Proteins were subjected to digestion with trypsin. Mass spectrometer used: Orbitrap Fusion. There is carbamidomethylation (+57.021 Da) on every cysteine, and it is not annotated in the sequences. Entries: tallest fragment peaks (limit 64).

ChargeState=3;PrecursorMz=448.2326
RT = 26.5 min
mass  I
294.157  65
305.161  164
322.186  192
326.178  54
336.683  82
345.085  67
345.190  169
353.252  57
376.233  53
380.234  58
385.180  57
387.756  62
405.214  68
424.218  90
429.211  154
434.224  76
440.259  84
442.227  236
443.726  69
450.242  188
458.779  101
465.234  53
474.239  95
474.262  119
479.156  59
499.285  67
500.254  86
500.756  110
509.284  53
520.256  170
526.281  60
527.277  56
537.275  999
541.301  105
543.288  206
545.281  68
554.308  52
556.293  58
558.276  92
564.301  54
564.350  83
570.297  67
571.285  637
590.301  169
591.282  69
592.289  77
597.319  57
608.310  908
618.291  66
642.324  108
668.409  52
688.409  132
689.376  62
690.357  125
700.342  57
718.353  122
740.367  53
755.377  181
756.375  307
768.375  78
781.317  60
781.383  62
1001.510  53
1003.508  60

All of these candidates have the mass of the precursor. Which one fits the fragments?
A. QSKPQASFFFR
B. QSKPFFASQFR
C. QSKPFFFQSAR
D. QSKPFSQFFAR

It's B: QSKPFFASQFR. b and y ions matched: 3 for A, 7 for B, 4 for C and 3 for D.

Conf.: confident
Fragment assignments: y2-NH3 = 305.161; y2 = 322.186; b3-H2O = 326.178; b4-NH3 = 424.218; parent-H2O^3 = 442.227; y3 = 450.242; y8^2 = 500.254; y4 = 537.275; y9^2 = 564.301; b5-H2O = 570.297; b5-NH3 = 571.285; y5-H2O = 590.301; y5-NH3 = 591.282; y5 = 608.310; b6-NH3 = 718.353; y6 = 755.377